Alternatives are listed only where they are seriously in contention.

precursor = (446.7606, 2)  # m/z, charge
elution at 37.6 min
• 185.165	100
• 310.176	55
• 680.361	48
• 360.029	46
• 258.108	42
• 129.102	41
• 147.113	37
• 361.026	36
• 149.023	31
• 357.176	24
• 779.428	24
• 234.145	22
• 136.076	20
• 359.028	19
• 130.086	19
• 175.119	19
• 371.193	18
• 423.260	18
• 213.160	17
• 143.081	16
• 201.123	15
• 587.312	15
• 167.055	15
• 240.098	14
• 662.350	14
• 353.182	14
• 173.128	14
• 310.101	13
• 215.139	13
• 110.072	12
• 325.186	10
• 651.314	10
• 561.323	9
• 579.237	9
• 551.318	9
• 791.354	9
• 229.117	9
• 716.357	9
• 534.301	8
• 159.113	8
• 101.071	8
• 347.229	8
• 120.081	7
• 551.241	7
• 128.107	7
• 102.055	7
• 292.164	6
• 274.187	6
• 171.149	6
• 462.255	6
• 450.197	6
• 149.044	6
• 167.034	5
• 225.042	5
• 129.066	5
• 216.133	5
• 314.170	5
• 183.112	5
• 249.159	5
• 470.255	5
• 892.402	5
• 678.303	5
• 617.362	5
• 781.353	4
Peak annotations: 147.113 [y1]; 310.176 [y2]; 423.260 [y3]; 551.318 [y4]; 680.361 [y5]; 779.428 [y6]; 213.160 [b2]; 470.255 [b4]; 129.102 [y1-H2O]; 130.086 [y1-NH3]; 292.164 [y2-H2O]; 662.350 [y5-H2O]; 185.165 [a2]; 353.182 [EQI-H2O internal]; 357.176 [VEQ internal]; 371.193 [EQI internal]; 101.071 [Q immonium]; 102.055 [E immonium]; 136.076 [Y immonium]
Likeliest peptide: LVEQIYK
Posterior probability: 99%
Modifications: none
Chemical formula: C42H69N9O12
Monoisotopic mass: 891.5066 Da
Precursor mass error: +0.1 ppm
Share of listed intensity explained: 48%
Protein: Protein penguin (peng, O61345)
Organism: Drosophila melanogaster
Precursor neutral mass: 891.507 Da
Order not shown by the fragments: none

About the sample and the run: The sample comes from Drosophila melanogaster. The proteins had been digested by trypsin. The spectra come from Q Exactive, and fragmentation was by HCD.